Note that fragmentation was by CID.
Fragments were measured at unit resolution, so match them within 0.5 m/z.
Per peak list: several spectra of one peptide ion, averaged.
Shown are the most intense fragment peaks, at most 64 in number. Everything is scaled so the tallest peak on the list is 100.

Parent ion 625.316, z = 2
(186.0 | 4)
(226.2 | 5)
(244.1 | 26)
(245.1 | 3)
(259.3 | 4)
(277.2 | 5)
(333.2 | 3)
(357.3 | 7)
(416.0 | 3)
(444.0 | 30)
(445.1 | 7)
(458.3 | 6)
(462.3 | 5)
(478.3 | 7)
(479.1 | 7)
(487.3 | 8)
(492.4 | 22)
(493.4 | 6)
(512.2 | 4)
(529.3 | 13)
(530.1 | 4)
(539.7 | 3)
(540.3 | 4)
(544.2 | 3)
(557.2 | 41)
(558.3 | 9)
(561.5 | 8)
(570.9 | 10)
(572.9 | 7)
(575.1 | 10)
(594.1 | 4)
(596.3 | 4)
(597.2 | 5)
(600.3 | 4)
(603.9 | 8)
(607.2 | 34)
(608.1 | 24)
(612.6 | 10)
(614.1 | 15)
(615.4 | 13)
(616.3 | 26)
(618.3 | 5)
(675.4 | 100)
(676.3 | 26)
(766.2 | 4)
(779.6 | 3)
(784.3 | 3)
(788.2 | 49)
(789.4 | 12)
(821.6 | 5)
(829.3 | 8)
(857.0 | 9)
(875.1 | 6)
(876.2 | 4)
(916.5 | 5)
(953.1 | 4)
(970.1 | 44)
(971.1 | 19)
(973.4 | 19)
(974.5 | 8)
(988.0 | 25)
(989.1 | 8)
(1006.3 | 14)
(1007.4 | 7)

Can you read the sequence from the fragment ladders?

The precursor m/z of 625.316 at charge 2+ translates to a neutral mass of 1248.617 Da.

y series from the C-terminal end, starting value H2O + H+ (19.018):
y2 244.1: +225.1 = a mass that would fit K/Q + P
y3 357.3: +113.2 = L/I
y4 458.3: +101.0 = T
y(n) 618.3: +160.0 = a mass that would fit C + G
y(n) 675.4: +57.1 = G
y(n) 788.2: +112.8 = L/I
y(n) 916.5: +128.3 = K/Q
y(n) 973.4: +56.9 = G
From: last y ion; to: whole peptide (MH+); difference: 276.2 = a mass that would fit E + F, or E + M(+15.99), or L/I + Y

b ions in order from the N-terminus, measured from a proton (1.007):
b(n) 575.1: +574.1 = an unassigned stretch
b(n) 1006.3: +431.2 = an unassigned stretch
MH+ less water exceeds the last b ion by 225.3, corresponding to a mass that would fit K/Q + P

That gives <gap 276.2>G(K/Q)LG<gap 160.0>TL<gap 225.1>; these steps do not settle the rest. Any L could be I.

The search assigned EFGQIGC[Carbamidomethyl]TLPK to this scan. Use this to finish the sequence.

276.2 = EF (calculated 276.111)
160.0 = C[Carbamidomethyl] (calculated 160.031)
225.1 = PK (calculated 225.148)
Calculated mass 1248.617 Da; observed 1248.617 Da.

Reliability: 99%
Peaks accounted for:
y2+	244.1
y3+	357.3
b4-H2O+	444.0
y4+	458.3
y9++	487.3
b5-H2O+	557.2
b5-H2O+ isotope	558.3
b5+	575.1
y5-H2O+	600.3
b6-H2O+	614.1
precursor-H2O++	616.3
y5+	618.3
y6+	675.4
y6+ isotope	676.3
y7+	788.2
y8+	916.5
y9+	973.4
y9+ isotope	974.5
b9+	1006.3
b9+ isotope	1007.4